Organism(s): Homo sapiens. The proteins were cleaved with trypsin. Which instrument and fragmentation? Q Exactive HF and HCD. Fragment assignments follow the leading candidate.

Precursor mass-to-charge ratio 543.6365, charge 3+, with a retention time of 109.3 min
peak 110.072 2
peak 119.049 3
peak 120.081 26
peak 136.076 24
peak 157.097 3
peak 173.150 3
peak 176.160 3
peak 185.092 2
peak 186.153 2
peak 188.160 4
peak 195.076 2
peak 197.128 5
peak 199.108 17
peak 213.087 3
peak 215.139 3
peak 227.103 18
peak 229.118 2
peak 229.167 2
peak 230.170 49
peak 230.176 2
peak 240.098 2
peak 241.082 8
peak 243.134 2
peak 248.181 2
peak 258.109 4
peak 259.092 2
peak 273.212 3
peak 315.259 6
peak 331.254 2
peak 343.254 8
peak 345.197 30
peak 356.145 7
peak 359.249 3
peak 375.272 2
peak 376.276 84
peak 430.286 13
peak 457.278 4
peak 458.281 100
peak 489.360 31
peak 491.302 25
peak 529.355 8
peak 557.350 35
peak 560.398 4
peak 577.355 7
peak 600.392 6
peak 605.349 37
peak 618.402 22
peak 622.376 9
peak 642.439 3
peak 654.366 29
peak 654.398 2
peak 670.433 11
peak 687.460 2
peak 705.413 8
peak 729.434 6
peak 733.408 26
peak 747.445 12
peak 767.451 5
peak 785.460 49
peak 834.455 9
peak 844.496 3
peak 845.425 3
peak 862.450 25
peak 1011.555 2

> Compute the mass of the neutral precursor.
Result 1627.888 Da; calc: (m/z − 1.00728) × 3.

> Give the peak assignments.
y1 = 376.276 | y2 = 491.302 | y3 = 654.366 | y4 = 767.451 | b1 = 345.197 | b2 = 458.281 | b3 = 605.349 | b4 = 733.408 | b5 = 862.450 | y1-NH3 = 359.249 | b5-NH3 = 845.425 | a2 = 430.286 | a3 = 577.355 | a4 = 705.413 | a5 = 834.455 | EI-CO internal = 215.139 | QE-H2O internal = 240.098 | EI internal = 243.134 | QE internal = 258.109 | immonium F = 120.081 | immonium Y = 136.076 | whole tag = 230.170

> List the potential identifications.
[+229.1629]-DIFQEIYDK[+229.1629] (0.99)
Probable co-eluting peptide: [+229.1629]-IDVLDPEELK[+229.1629] [z=3] - y2 = 489.360 | b3 = 557.350 | y3 = 618.402 | b4 = 670.433 | y4 = 747.445 | b5 = 785.460 | y5 = 844.496 | b7 = 1011.555